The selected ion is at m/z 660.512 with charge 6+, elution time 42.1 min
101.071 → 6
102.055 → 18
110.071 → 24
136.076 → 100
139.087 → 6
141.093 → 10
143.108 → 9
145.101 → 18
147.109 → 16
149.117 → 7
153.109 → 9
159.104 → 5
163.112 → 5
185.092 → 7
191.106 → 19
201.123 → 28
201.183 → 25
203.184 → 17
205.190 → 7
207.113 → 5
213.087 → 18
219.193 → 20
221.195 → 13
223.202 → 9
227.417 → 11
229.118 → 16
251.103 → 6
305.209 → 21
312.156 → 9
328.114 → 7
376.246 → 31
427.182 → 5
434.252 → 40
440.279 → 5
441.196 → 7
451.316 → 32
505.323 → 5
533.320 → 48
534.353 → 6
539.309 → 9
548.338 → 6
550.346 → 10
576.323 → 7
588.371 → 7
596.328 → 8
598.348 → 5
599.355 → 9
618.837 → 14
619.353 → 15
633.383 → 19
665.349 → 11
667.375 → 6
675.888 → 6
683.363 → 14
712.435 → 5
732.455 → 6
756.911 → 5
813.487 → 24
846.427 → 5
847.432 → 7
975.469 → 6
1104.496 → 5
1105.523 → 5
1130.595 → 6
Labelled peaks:
y1: 451.316
y2: 588.371
y4: 813.487
y8^2+: 618.837
y10^2+: 756.911
b1: 376.246
b2: 539.309
b3: 596.328
b4: 683.363
b5: 846.427
b6: 975.469
b7: 1104.496
b4-18: 665.349
int. PDV: 312.156
int. DPD: 328.114
int. DPDV: 427.182
int. PDVE: 441.196
int. LAK(itraq8)D: 732.455
Imm-Q: 101.071
Imm-E: 102.055
Imm-H: 110.071
Imm-Y: 136.076
whole tag: 305.209
Ranking:
* (itraq8)-AYGSYEELAK(itraq8)DPDVEVAYIGTQHPQHK(itraq8) (prob. 0.90)
Modifications: an iTRAQ 8-plex tag on the N-terminus, an iTRAQ 8-plex tag on K10 and an iTRAQ 8-plex tag on K27
Chemical formula: C157[13C]21H273N44[15N]3O54
Explained intensity: 43%
Backbone bonds with an ion: 12 of 26

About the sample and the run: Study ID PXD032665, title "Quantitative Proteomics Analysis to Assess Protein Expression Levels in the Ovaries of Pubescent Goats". This sample is of Capra hircus origin. The sample: strain: Anhui white goat; material: ovary; itraq mix: prepubertal and pubertal ovaries. Digested with trypsin. Data acquired on Q Exactive HF.